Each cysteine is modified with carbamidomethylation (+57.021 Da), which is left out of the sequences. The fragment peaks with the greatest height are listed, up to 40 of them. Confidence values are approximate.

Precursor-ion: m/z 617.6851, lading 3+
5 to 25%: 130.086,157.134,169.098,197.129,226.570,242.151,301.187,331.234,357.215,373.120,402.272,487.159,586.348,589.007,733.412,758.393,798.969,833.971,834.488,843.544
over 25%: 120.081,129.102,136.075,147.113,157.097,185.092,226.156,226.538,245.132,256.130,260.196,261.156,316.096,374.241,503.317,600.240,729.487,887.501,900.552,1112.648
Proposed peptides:
1) SPALQLEPKPSQIAMLK, probability 90%
Calculated mass: 1850.0336 Da
Precursor error: -0.0 ppm
Species: Fervidobacterium pennivorans
Neutral mass: 1850.033 Da
Order not shown by the fragments: S1-P2, L4-E7, P8-K9, P10-M15
Fragment annotation:
y1-H2O	129.102
y1	147.113
a2	157.097
y8	887.501
b3	256.130
b2	185.092
y10	1112.648
y2	260.196
y1-NH3	130.086
y13-NH3^2+	733.412

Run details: Source organism: Fervidobacterium pennivorans DSM 9078. The sample: strain: DSM 9078; genome: CP003260. Peptides were produced with trypsin as the protease. Analysis was carried out on Orbitrap Exploris 480.